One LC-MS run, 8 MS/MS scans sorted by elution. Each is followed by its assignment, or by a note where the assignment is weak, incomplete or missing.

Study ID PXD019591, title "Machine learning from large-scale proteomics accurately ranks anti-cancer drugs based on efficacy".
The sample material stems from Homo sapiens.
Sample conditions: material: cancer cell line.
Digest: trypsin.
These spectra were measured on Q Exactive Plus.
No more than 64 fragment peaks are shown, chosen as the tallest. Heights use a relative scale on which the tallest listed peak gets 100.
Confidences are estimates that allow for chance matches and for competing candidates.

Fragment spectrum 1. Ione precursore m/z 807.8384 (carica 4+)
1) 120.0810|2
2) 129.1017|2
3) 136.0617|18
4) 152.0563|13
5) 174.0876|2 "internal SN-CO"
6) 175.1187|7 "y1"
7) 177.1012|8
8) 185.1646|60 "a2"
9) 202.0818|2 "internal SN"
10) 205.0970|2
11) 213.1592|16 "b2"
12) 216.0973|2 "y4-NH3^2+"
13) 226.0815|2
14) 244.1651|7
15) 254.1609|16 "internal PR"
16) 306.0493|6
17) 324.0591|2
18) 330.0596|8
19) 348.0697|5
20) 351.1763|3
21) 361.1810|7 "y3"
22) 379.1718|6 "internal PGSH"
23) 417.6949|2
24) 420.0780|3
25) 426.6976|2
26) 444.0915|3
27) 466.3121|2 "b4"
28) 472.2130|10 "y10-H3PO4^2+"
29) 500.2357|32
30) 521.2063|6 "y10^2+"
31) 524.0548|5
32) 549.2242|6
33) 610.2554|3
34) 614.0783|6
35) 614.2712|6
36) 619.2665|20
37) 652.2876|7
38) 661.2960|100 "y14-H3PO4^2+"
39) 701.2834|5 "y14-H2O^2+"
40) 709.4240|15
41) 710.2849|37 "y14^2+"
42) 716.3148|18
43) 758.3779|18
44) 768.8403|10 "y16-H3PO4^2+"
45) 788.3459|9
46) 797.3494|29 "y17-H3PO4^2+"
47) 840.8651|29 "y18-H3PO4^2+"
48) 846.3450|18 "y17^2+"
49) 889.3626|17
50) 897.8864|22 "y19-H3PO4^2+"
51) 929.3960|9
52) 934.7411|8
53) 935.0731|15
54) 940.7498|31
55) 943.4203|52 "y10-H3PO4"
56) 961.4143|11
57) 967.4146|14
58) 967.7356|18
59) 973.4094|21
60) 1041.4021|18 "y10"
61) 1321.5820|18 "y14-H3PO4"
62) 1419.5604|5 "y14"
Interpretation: LVPRPGS[+79.9663]GSSSGSSNSGSQPGSHPGSQS[+79.9663]GSGER - 10%; LVPRPGS[+79.9663]GSSSGSSNSGSQPGSHPGSQSGS[+79.9663]GER - 5%; LVPRPGSGS[+79.9663]SSGSSNSGSQPGSHPGSQS[+79.9663]GSGER - 5%; LVPRPGSGSS[+79.9663]SGSSNSGSQPGSHPGSQS[+79.9663]GSGER - 5%

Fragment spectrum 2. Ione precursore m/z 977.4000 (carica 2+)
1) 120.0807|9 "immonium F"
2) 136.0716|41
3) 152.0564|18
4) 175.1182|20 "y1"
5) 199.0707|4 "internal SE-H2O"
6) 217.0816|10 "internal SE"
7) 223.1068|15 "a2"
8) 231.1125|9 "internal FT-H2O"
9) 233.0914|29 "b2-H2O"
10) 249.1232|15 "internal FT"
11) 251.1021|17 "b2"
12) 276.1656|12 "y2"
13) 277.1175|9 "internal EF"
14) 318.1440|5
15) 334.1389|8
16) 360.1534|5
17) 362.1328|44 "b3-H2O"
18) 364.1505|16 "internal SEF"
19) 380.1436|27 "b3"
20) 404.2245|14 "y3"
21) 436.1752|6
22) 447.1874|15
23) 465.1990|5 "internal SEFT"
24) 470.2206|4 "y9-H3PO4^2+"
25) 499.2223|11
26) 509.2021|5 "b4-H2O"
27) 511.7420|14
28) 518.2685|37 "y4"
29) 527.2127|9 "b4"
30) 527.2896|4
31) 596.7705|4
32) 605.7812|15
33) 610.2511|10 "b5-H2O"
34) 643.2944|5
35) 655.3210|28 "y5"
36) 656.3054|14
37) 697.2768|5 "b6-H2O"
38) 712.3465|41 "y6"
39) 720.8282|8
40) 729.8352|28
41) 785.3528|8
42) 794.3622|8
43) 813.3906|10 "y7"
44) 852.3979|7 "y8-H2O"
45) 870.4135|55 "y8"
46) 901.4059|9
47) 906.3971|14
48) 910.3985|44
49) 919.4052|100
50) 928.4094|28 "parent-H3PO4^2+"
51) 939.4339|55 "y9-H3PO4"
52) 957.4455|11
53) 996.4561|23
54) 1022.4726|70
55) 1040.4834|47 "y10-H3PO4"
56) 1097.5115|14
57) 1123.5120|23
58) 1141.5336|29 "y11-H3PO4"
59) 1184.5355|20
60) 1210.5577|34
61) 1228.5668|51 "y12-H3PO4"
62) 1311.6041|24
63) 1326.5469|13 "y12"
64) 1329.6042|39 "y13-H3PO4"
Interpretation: YSEFTSTTS[+79.9663]GTGHNQTR - 98%
Theoretical neutral mass: 1952.7902 Da
Organism: Homo sapiens

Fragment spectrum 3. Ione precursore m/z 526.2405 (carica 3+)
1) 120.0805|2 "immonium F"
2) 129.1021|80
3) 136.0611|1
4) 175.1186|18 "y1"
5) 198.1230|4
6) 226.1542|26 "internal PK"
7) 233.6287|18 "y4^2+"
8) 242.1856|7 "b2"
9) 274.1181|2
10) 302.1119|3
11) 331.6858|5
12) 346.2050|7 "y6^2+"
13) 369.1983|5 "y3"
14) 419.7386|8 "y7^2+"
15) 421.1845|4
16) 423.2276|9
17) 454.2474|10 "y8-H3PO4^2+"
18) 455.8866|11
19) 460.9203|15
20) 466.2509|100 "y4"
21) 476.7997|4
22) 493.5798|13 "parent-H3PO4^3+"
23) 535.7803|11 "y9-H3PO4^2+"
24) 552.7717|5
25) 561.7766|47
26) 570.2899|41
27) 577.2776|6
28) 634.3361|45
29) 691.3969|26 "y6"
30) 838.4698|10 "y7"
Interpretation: IKS[+79.9663]YS[+79.9663]FPKPGHR - 90%
Theoretical neutral mass: 1575.7000 Da
Organism: Homo sapiens

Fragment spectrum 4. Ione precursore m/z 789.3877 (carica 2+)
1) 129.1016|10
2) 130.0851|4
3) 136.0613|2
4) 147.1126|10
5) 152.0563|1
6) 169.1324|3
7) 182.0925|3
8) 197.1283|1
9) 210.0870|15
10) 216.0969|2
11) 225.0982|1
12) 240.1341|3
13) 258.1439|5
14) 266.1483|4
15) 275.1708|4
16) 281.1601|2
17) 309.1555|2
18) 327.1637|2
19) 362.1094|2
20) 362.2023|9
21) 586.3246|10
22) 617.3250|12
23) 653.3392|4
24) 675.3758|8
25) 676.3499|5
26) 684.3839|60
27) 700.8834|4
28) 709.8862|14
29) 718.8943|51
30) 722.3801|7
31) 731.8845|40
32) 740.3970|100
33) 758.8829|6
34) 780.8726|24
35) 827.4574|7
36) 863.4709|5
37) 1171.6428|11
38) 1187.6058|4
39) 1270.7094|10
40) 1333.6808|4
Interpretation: unknown

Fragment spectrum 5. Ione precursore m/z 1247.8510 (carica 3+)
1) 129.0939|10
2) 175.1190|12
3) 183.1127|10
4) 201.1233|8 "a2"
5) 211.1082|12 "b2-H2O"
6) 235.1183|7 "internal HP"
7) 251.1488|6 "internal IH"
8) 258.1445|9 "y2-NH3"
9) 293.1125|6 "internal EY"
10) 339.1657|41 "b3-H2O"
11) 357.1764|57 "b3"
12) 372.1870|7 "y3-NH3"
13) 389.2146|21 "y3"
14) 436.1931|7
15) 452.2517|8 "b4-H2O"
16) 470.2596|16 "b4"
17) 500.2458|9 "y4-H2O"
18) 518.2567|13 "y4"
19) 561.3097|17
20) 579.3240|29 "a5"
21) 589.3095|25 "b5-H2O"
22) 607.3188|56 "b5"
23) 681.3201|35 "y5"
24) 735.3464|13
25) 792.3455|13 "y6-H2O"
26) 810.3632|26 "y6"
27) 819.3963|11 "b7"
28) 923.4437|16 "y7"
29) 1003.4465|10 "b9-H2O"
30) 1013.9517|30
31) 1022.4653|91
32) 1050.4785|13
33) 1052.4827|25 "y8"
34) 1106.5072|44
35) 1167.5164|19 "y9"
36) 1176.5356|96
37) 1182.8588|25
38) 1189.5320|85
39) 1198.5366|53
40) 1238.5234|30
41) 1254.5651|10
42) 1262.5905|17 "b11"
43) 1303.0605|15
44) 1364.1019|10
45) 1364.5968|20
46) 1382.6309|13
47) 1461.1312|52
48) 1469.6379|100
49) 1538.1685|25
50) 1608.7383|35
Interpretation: EVQIHPDSDQISGLHGNS[+79.9663]FHS[+79.9663]EDEIEYENQK - 45%; EVQIHPDSDQIS[+79.9663]GLHGNSFHS[+79.9663]EDEIEYENQK - 20%; EVQIHPDSDQIS[+79.9663]GLHGNS[+79.9663]FHSEDEIEYENQK - 10%; EVQIHPDS[+79.9663]DQISGLHGNSFHS[+79.9663]EDEIEYENQK - 5%
Organism: Homo sapiens

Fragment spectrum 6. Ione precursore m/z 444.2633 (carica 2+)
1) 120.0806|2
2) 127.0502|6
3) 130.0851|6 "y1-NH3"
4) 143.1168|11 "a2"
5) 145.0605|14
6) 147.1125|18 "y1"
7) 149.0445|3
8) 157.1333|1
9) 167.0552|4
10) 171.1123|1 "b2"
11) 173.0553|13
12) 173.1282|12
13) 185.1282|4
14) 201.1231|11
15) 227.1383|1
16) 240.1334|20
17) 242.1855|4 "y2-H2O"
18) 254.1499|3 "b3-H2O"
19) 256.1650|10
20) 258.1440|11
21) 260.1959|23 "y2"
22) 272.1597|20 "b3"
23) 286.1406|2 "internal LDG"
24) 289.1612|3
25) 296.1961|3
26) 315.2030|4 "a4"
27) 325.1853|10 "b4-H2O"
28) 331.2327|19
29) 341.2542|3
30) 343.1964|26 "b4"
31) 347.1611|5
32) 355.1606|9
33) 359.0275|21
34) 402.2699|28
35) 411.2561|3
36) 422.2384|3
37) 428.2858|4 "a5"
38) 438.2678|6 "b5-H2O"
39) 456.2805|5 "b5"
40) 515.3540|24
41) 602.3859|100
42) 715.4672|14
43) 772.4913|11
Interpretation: GITALDGLK - 80%

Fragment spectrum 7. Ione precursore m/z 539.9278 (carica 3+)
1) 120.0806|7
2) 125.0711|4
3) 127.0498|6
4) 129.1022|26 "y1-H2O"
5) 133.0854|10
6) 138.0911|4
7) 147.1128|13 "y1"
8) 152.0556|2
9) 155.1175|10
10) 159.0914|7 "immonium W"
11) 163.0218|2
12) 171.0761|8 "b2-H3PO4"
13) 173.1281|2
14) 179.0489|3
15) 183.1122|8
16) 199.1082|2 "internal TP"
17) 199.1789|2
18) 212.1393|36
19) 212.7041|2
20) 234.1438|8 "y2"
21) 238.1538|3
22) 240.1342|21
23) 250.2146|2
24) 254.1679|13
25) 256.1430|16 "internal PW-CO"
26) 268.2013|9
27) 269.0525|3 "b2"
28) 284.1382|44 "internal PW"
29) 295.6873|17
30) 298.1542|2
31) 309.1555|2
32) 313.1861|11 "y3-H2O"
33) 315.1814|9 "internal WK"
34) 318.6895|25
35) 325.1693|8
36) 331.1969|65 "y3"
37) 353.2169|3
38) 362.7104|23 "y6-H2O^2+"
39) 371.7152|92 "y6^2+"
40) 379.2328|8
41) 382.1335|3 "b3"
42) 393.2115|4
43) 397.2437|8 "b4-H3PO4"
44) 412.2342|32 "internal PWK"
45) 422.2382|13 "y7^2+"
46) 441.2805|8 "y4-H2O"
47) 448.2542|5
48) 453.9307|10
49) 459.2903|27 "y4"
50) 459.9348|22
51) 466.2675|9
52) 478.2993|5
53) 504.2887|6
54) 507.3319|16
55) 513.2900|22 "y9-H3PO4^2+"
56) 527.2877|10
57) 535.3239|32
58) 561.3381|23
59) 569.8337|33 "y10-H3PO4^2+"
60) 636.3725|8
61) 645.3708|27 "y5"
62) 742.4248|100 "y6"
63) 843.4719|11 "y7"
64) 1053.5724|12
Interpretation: TS[+79.9663]IIS[+79.9663]LTPWKPSK - 55%; T[+79.9663]SIIS[+79.9663]LTPWKPSK - 45%
Organism: Homo sapiens

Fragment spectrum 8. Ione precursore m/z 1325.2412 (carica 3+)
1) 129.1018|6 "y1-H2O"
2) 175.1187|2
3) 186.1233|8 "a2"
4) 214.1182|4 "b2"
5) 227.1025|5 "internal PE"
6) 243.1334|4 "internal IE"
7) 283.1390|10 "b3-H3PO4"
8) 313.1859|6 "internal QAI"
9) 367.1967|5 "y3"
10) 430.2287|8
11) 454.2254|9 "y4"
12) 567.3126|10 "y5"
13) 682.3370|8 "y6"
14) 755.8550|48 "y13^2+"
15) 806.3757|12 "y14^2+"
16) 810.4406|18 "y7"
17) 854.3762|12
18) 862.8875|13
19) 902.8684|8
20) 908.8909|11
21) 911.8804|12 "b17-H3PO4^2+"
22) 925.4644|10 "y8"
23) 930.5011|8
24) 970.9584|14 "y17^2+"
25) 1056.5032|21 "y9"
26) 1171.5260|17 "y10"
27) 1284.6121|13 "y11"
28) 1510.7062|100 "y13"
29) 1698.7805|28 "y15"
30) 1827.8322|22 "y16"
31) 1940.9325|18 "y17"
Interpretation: NVS[+79.9663]TGSAENEEKS[+79.9663]EVQAIIESTPELDMDKDLSGYK - 30%; NVS[+79.9663]TGS[+79.9663]AENEEKSEVQAIIESTPELDMDKDLSGYK - 25%; NVSTGS[+79.9663]AENEEKS[+79.9663]EVQAIIESTPELDMDKDLSGYK - 20%; NVS[+79.9663]T[+79.9663]GSAENEEKSEVQAIIESTPELDMDKDLSGYK - 10%
Organism: Homo sapiens